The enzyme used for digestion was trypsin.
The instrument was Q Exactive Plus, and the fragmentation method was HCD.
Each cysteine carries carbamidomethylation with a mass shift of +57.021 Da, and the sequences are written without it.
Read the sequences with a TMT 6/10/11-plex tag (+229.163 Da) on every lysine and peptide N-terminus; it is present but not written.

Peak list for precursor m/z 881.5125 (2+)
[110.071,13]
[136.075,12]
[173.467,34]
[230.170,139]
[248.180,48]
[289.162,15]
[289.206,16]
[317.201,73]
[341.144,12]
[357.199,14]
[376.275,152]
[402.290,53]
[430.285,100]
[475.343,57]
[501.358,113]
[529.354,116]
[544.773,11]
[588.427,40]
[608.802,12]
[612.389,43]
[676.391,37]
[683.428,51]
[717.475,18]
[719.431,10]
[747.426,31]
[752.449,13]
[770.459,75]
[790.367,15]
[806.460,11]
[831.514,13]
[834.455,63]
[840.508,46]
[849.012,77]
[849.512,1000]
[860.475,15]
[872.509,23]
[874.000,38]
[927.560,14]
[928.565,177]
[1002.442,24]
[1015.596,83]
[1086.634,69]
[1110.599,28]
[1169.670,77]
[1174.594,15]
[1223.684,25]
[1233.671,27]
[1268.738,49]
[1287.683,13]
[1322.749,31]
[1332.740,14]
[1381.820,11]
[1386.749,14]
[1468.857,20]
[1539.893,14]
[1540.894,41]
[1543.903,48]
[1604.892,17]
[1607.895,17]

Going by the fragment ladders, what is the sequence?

Since the precursor at m/z 881.5125 has charge 2+, its neutral mass is 1761.010 Da.

y ions in order from the C-terminus, measured from water plus a proton (19.018):
y1 376.275: +357.257 = K(+229.16)
y2 475.343: +99.068 = V
y3 588.427: +113.084 = L/I
y4 717.475: +129.048 = E
y5 831.514: +114.039 = N
y6 928.565: +97.051 = P
y7 1015.596: +87.031 = S
y8 1086.634: +71.038 = A
y9 1233.671: +147.037 = M(+15.99)
y10 1332.740: +99.069 = V
Delta mass, final y ion to intact peptide (MH+): 429.28 = a gap that could be L/I + S, or T + V, after taking off the terminal +229.16

The b-ion series, read from the N-terminus, with a start of 1.007 (one proton):
b1 317.201: +316.194 = S with the terminal +229.16
b2 430.285: +113.084 = L/I
b3 529.354: +99.069 = V
b4 676.391: +147.037 = M(+15.99)
b5 747.426: +71.035 = A
b6 834.455: +87.029 = S
b? 1174.594: +340.139 = a gap of unknown composition
b? 1287.683: +113.089 = L/I
b? 1386.749: +99.066 = V
Subtracting water and the last b ion from MH+: 357.26 = K(+229.16)

So the match is SIVM[Oxidation]ASPNELVK, and its mass works out to 1761.011 Da. The ladders do not distinguish L from I.

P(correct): 0.99
Fragment annotation: 230.170 is tag ion | 289.206 is a1 | 317.201 is b1 | 341.144 is int PNE | 376.275 is y1 | 402.290 is a2 | 430.285 is b2 | 475.343 is y2 | 501.358 is a3 | 529.354 is b3 | 588.427 is y3 | 612.389 is b4-CH4SO | 676.391 is b4 | 683.428 is b5-CH4SO | 717.475 is y4 | 719.431 is a5 | 747.426 is b5 | 770.459 is b6-CH4SO | 806.460 is a6 | 831.514 is y5 | 834.455 is b6 | 849.512 is precursor-CH4SO++ | 872.509 is precursor-H2O++ | 928.565 is y6 | 1015.596 is y7 | 1086.634 is y8 | 1110.599 is b9-CH4SO | 1169.670 is y9-CH4SO | 1174.594 is b9 | 1223.684 is b10-CH4SO | 1233.671 is y9 | 1268.738 is y10-CH4SO | 1287.683 is b10 | 1322.749 is b11-CH4SO | 1332.740 is y10 | 1381.820 is y11-CH4SO | 1386.749 is b11